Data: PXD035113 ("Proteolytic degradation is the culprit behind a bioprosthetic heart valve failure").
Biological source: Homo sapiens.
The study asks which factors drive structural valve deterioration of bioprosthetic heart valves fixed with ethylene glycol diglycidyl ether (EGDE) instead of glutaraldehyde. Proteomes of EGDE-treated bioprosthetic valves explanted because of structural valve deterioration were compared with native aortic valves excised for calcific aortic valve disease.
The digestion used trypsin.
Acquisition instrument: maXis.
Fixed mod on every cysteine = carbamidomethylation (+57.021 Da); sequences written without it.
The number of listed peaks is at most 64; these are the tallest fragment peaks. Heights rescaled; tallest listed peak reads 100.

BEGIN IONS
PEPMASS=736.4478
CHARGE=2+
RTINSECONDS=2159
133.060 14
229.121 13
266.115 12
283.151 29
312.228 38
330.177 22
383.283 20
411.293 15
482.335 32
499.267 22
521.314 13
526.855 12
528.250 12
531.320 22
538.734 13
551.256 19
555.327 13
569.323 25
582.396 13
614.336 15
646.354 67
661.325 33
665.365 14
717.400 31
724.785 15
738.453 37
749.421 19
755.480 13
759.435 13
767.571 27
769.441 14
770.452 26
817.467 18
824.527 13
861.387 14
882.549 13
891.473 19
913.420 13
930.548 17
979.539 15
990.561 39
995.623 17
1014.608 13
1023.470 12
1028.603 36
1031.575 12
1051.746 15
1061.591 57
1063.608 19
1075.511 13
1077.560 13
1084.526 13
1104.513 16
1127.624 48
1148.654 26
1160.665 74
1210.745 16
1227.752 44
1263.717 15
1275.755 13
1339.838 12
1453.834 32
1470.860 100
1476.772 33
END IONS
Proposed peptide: VVLVAVDKGVFVLN, favoured
Fragment assignments: y1 133.06, y2-NH3 229.12, b3 312.23, b4 411.29, b5 482.34, y7-NH3 759.44, b8 824.53, y9 990.56, y10 1061.59, y11 1160.67, b13 1339.84